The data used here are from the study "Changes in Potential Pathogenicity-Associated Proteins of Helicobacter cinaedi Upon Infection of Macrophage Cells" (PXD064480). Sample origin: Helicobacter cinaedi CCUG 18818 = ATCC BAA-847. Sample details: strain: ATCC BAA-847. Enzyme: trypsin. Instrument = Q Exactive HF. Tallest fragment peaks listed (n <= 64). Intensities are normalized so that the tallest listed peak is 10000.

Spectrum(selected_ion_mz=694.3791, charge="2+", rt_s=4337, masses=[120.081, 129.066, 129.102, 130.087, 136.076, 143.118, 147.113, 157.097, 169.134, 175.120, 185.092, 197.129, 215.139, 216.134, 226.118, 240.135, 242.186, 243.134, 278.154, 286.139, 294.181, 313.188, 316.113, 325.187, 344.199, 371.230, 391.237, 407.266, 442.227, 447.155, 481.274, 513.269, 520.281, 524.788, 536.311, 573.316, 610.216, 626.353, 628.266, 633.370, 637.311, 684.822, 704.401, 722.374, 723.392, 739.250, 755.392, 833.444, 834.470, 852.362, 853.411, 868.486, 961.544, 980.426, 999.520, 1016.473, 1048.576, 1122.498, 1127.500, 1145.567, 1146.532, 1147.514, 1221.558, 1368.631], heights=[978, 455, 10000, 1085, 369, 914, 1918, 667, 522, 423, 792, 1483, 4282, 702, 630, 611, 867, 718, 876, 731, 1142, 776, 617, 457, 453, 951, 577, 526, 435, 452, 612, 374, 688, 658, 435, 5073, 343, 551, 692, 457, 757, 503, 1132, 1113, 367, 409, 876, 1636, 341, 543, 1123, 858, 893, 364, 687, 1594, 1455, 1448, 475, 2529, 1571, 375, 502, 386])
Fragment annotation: {"y1 +K": 147.113, "y2 +M": 278.154, "y3 +L": 391.237, "y4 +E": 520.281, "y5 +I": 633.370, "y6 +A": 704.401, "y7 +E": 833.444, "y8 +K": 961.544, "y8++": 481.274, "y9 +S": 1048.576, "y9++": 524.788, "y10++ +P": 573.316, "b2 +EI": 243.134, "b7": 755.392, "b8 +I": 868.486, "y1-H2O": 129.102, "y1-NH3": 130.087, "a2": 215.139, "internal-PSK": 313.188, "internal-PSKE": 442.227, "internal-PSKEA": 513.269, "internal-PSKEAI": 626.353}
Likeliest peptide: EIPSKEAIELMK 99%
Modifications: none
Molecular formula: C61H106N14O20S
Calculated monoisotopic mass: 1386.7429 Da
Mass error: +0.6 ppm
Explained intensity: 53%
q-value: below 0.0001
Protein: FlaG protein (flaG, A0AAI8MP65)
Residues: 105-116
Protein's organism: Helicobacter cinaedi
Stretches of unproven order: E1-I2
Likely interfering peptide: IKEYMGEEIFK (2+), giving b2 242.186, y2 294.181, b3 371.230, y3 407.266, y4 536.311, y6 722.374, y7 853.411, y8 1016.473